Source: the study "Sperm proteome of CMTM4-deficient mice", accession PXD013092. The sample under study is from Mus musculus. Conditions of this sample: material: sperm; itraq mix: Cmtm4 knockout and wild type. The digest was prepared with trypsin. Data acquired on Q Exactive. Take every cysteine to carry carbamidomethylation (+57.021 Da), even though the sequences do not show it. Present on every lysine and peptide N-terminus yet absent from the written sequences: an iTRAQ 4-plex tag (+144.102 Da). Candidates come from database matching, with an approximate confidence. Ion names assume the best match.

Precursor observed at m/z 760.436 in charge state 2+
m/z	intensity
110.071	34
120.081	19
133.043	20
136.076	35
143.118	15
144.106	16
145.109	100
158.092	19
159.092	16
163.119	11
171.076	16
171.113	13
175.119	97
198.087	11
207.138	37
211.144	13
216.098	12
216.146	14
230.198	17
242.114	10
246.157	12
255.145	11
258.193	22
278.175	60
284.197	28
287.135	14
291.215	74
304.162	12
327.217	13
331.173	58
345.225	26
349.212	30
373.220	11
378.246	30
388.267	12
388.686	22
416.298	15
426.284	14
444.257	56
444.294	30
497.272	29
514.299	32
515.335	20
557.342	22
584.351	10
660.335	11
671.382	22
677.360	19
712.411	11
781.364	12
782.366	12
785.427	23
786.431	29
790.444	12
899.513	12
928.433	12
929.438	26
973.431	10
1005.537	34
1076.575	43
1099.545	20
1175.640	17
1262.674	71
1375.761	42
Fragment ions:
ion	m/z
imm(Y)	136.076
whole tag	145.109
y1-NH3	158.092
y1	175.119
a1	230.198
b1	258.193
y2-NH3	287.135
y2	304.162
b2-H2O	327.217
b2	345.225
a3	416.298
b3-H2O	426.284
b3	444.294
y4-NH3	497.272
y4	514.299
b4	515.335
b5-H2O	584.351
y5-NH3	660.335
y5	677.360
b6-H2O	712.411
y6	790.444
y8	1005.537
y9	1076.575
y10	1175.640
y11	1262.674
Match: ISVASQIYPLER (high)
Intensity explained: 44% | Cleavages seen: 9 of 11 | Protein match: RIKEN cDNA A930007A09 gene (A930007A09Rik, A0A668KM50) | Protein positions: 240-251 | Organism: Mus musculus | Observed mass: 1518.857 Da | Order taken from the database: S5-Q6, P9-L10